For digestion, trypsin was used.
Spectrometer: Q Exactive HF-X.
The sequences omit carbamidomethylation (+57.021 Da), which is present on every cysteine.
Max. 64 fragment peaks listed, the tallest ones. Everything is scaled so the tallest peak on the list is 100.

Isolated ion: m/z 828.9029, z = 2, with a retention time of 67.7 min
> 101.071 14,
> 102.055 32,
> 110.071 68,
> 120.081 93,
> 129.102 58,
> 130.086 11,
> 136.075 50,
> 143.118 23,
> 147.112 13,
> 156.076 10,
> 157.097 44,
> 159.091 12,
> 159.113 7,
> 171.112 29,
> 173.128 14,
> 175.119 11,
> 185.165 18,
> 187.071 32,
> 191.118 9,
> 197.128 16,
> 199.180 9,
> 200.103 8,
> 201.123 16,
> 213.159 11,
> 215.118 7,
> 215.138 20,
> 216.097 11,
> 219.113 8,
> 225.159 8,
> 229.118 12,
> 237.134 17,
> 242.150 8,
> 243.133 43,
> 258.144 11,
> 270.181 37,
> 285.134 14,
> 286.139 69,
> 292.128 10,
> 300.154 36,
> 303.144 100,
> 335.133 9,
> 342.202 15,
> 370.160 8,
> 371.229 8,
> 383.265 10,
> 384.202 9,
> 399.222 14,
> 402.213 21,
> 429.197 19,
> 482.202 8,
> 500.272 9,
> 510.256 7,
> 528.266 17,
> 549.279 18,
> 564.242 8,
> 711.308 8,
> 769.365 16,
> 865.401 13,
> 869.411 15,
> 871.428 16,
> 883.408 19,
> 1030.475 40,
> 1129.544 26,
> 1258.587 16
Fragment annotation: 303.144 [y2 +HF], 402.213 [y3 +V], 549.279 [y4 +F], 769.365 [y6 +GY], 883.408 [y7 +N], 1030.475 [y8 +F], 1129.544 [y9 +V], 1258.587 [y10 +E], 157.097 [b2 +VG], 286.139 [b3 +E], 399.222 [b4 +L], 528.266 [b5 +E], 285.134 [y2-H2O], 384.202 [y3-H2O], 510.256 [b5-H2O], 129.102 [a2], 258.144 [a3], 371.229 [a4], 500.272 [a5], 187.071 [internal-GE], 201.123 [internal-EV-CO], 215.138 [internal-EL-CO], 229.118 [internal-EV], 237.134 [internal-VH], 243.133 [internal-EL], 300.154 [internal-GEL], 335.133 [internal-NGY], 342.202 [internal-LEV], 429.197 [internal-GELE], 482.202 [internal-FNGY], 102.055 [immonium E], 110.071 [immonium H], 120.081 [immonium F], 136.075 [immonium Y]
Leading candidate: VGELEVFNGYFVHF
Probability correct: 99%
Calculated mass: 1655.7984 Da
Precursor error: -4.3 ppm
Share of listed intensity explained: 72%
Backbone bonds with an ion: 10 of 13
Measured neutral mass: 1655.791 Da
Specificity: one end was not made by the enzyme